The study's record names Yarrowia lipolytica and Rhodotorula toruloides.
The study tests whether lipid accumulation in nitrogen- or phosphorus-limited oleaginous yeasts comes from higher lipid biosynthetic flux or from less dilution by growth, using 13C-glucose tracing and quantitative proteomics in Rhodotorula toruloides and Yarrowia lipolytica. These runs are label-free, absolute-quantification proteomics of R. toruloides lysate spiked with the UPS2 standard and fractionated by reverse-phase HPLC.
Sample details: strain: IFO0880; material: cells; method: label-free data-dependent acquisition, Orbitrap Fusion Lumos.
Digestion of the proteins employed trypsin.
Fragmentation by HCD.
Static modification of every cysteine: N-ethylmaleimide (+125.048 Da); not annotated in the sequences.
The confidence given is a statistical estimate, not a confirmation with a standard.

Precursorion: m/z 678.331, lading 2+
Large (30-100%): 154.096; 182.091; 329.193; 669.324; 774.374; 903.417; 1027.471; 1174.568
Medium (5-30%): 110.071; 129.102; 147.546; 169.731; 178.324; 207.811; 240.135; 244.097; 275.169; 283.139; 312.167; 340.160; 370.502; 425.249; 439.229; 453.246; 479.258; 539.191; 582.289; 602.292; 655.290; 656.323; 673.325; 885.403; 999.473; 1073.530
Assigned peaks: b2-18 = 182.091; b3 = 283.139; y3-17 = 312.167; y3 = 329.193; b4 = 340.160; a5 = 425.249; b5 = 453.246; b6 = 582.289; y6 = 602.292; parent-18^2+ = 669.324; y7 = 673.325; y8 = 774.374; y9-18 = 885.403; y9 = 903.417; y10-17 = 999.473; b11 = 1027.471; y11 = 1073.530
Proposed peptide: QAT[-18.0106]GIETASGEPGR [30%]
Measured neutral mass: 1354.647 Da